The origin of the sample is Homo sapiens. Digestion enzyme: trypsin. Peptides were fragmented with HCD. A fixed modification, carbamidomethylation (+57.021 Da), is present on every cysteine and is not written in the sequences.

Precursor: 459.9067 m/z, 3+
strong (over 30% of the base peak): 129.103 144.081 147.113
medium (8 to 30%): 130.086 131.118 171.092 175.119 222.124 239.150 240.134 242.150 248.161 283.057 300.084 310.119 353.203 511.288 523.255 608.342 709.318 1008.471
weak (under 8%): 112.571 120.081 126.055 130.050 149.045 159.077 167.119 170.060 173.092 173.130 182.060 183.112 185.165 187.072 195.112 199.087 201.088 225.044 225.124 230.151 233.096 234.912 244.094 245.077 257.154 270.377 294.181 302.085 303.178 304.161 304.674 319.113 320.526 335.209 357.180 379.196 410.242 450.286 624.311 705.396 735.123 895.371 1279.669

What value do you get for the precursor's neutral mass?
Mass (neutral) 1376.698 Da, computed as (m/z − 1.00728) × 3.

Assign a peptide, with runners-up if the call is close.
LQKLGEGEGSMTK
ID confidence: 0.99
Next best: none in contention

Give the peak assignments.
[(147.113, "y1"), (248.161, "y2"), (379.196, "y3"), (523.255, "y5"), (709.318, "y7"), (895.371, "y9"), (1008.471, "y10"), (242.150, "b2"), (129.103, "y1-H2O"), (130.086, "y1-NH3"), (230.151, "y2-H2O"), (225.124, "b2-NH3"), (244.094, "internal GEG"), (357.180, "internal LGEG")]

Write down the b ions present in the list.
b2.

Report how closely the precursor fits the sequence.
Against the calculated m/z of 459.9063, the error is +0.9 ppm.

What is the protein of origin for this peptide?
Sorting nexin-6 (SNX6, Q9UNH7), residues 107 to 119.

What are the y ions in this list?
y1, y2, y3, y5, y7, y9 and y10.